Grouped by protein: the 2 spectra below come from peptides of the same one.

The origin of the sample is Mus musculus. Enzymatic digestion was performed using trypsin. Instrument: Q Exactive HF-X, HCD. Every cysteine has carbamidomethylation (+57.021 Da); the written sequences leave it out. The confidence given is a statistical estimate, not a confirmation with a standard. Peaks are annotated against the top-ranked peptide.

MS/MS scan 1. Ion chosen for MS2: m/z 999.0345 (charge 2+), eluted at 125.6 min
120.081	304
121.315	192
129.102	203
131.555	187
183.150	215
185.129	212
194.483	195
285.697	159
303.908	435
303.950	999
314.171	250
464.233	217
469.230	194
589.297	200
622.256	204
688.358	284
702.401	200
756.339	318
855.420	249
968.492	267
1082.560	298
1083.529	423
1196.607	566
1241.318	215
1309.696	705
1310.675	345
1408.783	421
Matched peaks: y4+ 464.233 | y6+ +YE 756.339 | y7+ +V 855.420 | y8+ +L 968.492 | y9+ +N[Deamidated] 1083.529 | y10+ +L 1196.607 | y11+ +L 1309.696 | y12+ +V 1408.783 | b2+ +LA 185.129 | b3+ +E 314.171 | b5+ +QF 589.297 | b6+ +V 688.358 | y1-H2O+ 129.102 | Imm-F 120.081
Rank 1: LAEQFVLLN[Deamidated]LVYETTDK
Confidence: secure

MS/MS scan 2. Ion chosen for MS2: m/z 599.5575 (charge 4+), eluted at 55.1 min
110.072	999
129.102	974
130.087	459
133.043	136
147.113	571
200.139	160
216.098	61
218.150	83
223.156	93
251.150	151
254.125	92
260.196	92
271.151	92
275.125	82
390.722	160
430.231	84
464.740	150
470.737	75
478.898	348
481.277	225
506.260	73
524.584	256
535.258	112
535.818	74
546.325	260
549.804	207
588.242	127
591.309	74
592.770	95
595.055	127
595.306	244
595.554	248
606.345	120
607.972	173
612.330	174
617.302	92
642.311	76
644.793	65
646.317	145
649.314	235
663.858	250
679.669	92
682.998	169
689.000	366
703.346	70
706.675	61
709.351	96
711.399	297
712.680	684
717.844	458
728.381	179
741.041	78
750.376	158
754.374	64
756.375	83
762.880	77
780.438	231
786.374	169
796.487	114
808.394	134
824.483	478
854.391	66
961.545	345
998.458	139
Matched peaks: y1+ +K 147.113 | y2+ +L 260.196 | y5+ +SQA 546.325 | y7+ +PH 780.438 | y7++ 390.722 | y8++ +C 470.737 | y9++ +E 535.258 | y10++ +D 592.770 | y11++ +L 649.314 | y12++ +H 717.844 | y12+++ 478.898 | y13++ +H 786.374 | y13+++ 524.584 | y15+++ +VI 595.306 | b2+ +NR 271.151 | b5+ +PLM 612.330 | b6+ +V 711.399 | b7+ +I 824.483 | b8+ +H 961.545 | b8++ 481.277 | b9++ +H 549.804 | b10++ +L 606.345 | b11++ +D 663.858 | b12++ +E 728.381 | b13++ +C 808.394 | b15+++ +PH 617.302 | b16+++ +S 646.317 | b17+++ +Q 689.000 | b18+++ +A 712.680 | b19+++ +L 750.376 | y1-H2O+ 129.102 | y1-NH3+ 130.087 | b2-NH3+ 254.125 | a7+ 796.487 | p-H2O++++ 595.055 | int. SQ 216.098 | int. IH-CO 223.156 | int. IH 251.150 | int. HH 275.125 | Imm-H 110.072 | Imm-C(cam) 133.043
Rank 1: NRPLMVIHHLDECPHSQALK
Confidence: secure

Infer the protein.
Anterior gradient protein 2 homolog (Agr2, O88312).

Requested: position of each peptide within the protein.
NRPLMVIHHLDECPHSQALK (69-88), LAEQFVLLNLVYETTDK (100-116).

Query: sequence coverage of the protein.
The peptides include 37 of the 175 residues of the protein (21%).